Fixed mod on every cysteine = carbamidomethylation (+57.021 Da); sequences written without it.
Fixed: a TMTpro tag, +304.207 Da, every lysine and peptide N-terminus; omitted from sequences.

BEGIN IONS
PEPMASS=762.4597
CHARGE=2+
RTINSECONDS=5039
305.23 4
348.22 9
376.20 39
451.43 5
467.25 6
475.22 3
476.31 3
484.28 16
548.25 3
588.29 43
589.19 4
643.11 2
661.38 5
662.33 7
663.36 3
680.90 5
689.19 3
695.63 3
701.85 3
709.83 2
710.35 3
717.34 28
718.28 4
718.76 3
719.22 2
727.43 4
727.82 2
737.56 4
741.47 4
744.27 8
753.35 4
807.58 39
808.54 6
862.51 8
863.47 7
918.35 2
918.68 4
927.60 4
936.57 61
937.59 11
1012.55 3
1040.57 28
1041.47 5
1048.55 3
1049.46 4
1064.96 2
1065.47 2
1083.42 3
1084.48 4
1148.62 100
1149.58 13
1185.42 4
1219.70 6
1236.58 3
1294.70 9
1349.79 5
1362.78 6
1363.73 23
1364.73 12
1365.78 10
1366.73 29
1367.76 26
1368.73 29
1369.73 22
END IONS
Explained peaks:
484.28,y4
807.58,y7
936.57,y8
1148.62,y10
376.20,b1
588.29,b3
717.34,b4
927.60,b6
1040.57,b7
1236.58,b9
1349.79,b10
467.25,y4-17
348.22,a1
1012.55,a7
589.19,b3 isotope
718.28,b4 isotope
808.54,y7 isotope
937.59,y8 isotope
1041.47,b7 isotope
1149.58,y10 isotope
Possible peptides:
* APDEPLIPVLR - very strong
Modifications: only the fixed ones; Elemental formula: C64[13C]7H119N15[15N]2O19; Explained intensity: 59%; Bonds covered: 7 of 10; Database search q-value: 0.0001; Protein match: TetR-family transcriptional regulator (KY5_3377c, A0A291QA98); Residues: 81-91; Taxon: Streptomyces formicae; Neutral mass: 1522.905 Da

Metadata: Sample organism: Streptomyces formicae. The sample: material: whole-cell biomass; medium: SFM agar; time: 5 days growth. Cleavage enzyme: trypsin. Instrument: Orbitrap Eclipse (fragmentation by CID). Fragment masses are of low resolution, good to about 0.5 m/z.